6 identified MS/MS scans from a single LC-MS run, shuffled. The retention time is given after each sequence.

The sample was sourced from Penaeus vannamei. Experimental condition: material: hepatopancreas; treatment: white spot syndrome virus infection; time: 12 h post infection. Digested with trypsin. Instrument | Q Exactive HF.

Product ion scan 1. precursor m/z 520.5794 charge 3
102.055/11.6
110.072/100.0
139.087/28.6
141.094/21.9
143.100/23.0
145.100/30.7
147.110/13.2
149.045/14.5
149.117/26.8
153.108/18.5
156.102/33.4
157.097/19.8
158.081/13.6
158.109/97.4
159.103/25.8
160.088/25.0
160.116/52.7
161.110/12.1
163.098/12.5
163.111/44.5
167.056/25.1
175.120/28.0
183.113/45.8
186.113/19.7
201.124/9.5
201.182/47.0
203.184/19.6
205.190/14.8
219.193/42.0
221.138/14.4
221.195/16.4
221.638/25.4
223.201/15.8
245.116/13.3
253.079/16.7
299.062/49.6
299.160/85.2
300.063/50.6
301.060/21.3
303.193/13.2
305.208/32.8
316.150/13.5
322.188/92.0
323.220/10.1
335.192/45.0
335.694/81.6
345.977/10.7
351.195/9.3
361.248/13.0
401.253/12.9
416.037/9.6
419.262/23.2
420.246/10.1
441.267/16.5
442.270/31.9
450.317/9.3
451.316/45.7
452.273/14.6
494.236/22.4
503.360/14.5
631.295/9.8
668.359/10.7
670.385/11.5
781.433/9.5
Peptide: [iTRAQ8plex]-FSEM[Oxidation]NHGDFR (almost certain)
What each peak is:
imm(E)	102.055
imm(H)	110.072
y1	175.120
y5++	316.150
y2	322.188
b1	452.273
y4	494.236
y5	631.295
b3	668.359
RT: 25.5 min

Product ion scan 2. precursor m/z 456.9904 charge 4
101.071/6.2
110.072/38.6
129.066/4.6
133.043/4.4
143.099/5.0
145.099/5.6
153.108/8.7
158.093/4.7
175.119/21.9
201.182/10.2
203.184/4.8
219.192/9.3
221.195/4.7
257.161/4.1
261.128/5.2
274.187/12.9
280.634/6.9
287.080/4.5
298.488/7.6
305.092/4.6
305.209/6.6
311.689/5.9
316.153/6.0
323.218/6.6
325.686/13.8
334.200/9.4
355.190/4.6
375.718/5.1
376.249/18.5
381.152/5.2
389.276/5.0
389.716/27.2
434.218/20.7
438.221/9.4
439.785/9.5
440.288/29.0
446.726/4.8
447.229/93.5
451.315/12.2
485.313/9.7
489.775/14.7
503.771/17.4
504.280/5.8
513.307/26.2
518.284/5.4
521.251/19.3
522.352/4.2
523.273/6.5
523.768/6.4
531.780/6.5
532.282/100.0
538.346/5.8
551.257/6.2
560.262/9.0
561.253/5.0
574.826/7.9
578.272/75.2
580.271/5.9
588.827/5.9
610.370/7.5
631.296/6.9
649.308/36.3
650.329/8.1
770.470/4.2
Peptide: [iTRAQ8plex]-AHHQDLGLAGSC[Carbamidomethyl]VR (almost certain)
What each peak is:
imm(Q)	101.071
imm(H)	110.072
AG internal	129.066
imm(C(cam))	133.043
y1-NH3	158.093
y1	175.119
b2++	257.161
y4++	261.128
y2	274.187
y5-H2O++	280.634
GSC[Carbamidomethyl]-H2O internal	287.080
b5+++	298.488
GSC[Carbamidomethyl] internal	305.092
y6-H2O++	316.153
b3++	325.686
b7+++	355.190
b1	376.249
HQD internal	381.152
b4++	389.716
y3	434.218
y12+++	438.221
b5++	447.229
a2	485.313
b6++	503.771
b2	513.307
y4	521.251
b7-H2O++	523.273
b7-NH3++	523.768
b7++	532.282
y5-H2O	560.262
y5	578.272
b8++	588.827
y6-H2O	631.296
y6	649.308
RT: 22.4 min

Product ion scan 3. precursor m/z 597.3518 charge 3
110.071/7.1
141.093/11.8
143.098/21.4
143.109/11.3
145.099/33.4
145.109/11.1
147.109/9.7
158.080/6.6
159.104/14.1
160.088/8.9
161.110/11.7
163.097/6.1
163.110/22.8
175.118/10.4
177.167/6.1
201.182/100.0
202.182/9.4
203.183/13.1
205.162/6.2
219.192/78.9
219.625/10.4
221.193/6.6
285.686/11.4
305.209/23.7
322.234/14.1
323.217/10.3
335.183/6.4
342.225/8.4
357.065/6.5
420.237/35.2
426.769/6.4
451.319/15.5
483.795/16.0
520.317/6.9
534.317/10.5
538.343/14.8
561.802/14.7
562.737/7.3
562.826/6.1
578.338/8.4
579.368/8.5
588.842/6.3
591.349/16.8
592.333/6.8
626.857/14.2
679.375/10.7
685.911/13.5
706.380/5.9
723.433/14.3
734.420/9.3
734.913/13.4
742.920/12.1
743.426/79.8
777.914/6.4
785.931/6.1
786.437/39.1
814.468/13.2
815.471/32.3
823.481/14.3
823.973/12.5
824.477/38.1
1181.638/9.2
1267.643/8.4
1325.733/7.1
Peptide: [iTRAQ8plex]-DK[iTRAQ8plex]NTGQSK[iTRAQ8plex] (almost certain)
What each peak is:
whole tag	305.209
b1	420.237
b2++	426.769
y1	451.319
b3++	483.795
b4++	534.317
y2	538.343
b5++	562.826
prec-H2O+++	591.349
b6++	626.857
y7++	685.911
y4	723.433
y5	824.477
RT: 14.8 min

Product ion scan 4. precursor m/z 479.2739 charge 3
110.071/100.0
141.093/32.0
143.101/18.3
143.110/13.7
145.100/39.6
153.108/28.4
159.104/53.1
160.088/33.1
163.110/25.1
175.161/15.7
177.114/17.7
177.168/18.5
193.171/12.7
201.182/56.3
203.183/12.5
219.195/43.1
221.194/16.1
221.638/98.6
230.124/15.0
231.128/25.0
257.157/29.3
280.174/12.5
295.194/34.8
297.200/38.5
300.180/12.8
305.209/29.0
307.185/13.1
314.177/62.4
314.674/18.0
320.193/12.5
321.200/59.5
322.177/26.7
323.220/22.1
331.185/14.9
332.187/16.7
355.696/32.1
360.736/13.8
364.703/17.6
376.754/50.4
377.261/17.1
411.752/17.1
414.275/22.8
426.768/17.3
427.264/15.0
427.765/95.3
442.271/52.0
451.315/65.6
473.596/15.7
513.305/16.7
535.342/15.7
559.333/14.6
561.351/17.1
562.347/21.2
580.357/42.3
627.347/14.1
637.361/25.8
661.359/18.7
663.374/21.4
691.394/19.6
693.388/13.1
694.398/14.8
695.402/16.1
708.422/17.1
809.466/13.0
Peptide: [iTRAQ8plex]-HANTQEK[iTRAQ8plex] (almost certain)
What each peak is:
imm(H)	110.071
b1++	221.638
b2++	257.157
whole tag	305.209
b3++	314.177
y6+++	332.187
b4-H2O++	355.696
b4++	364.703
a1	414.275
b1	442.271
y1	451.315
prec-NH3+++	473.596
b2	513.305
y2-H2O	562.347
y2	580.357
b3	627.347
y3-NH3	691.394
y3	708.422
y4	809.466
RT: 12.9 min

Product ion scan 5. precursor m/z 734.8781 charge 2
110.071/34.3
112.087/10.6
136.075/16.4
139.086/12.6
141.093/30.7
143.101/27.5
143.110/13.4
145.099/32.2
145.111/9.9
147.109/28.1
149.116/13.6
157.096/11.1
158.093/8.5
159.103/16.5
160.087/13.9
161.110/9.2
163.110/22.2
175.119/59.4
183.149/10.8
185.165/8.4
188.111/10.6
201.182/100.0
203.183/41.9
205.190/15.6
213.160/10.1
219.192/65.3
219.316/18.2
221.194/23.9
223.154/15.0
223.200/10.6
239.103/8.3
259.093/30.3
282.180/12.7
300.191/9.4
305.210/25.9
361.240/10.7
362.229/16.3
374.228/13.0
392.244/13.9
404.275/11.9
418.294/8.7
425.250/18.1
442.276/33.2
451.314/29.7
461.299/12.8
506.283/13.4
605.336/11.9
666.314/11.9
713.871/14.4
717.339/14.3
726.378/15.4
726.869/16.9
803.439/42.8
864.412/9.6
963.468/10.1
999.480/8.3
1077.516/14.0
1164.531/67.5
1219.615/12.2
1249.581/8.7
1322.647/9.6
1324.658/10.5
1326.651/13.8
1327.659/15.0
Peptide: [iTRAQ8plex]-SNC[Carbamidomethyl]PTYPLGR (almost certain)
What each peak is:
imm(R-NH3)	112.087
imm(Y)	136.075
y1-NH3	158.093
y1	175.119
whole tag	305.210
b1	392.244
y4-NH3	425.250
y4	442.276
b2	506.283
y5	605.336
b3	666.314
y7	803.439
b5	864.412
y8	963.468
y9	1077.516
b8-H2O	1219.615
RT: 27.9 min

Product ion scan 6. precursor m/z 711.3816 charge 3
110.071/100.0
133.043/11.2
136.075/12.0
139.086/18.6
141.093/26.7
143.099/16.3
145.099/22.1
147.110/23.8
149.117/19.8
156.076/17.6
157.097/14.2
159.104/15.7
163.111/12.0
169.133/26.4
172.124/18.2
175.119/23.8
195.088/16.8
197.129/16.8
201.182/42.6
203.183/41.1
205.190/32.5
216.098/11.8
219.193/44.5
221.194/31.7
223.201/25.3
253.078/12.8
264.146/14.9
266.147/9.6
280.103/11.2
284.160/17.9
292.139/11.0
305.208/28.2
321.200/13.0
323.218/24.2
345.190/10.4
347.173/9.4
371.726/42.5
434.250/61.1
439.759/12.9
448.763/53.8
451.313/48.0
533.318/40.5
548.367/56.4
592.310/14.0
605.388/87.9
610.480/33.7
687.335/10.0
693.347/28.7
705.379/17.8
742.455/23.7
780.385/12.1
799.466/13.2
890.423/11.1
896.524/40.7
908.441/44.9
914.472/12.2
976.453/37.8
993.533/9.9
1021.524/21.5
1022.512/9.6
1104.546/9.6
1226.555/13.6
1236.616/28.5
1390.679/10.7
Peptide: [iTRAQ8plex]-EVC[Carbamidomethyl]SQLTNPGHGPK[iTRAQ8plex] (almost certain)
What each peak is:
imm(H)	110.071
imm(C(cam))	133.043
SQ internal	216.098
PGH internal	292.139
whole tag	305.208
y4++	371.726
b1	434.250
y6++	448.763
y1	451.313
b2	533.318
y2	548.367
y3	605.388
b3	693.347
prec-H2O+++	705.379
y4	742.455
b4	780.385
y5	799.466
b5-H2O	890.423
y6	896.524
b5	908.441
y7-NH3	993.533
b6	1021.524
b7-H2O	1104.546
b8	1236.616
b10	1390.679
RT: 26.9 min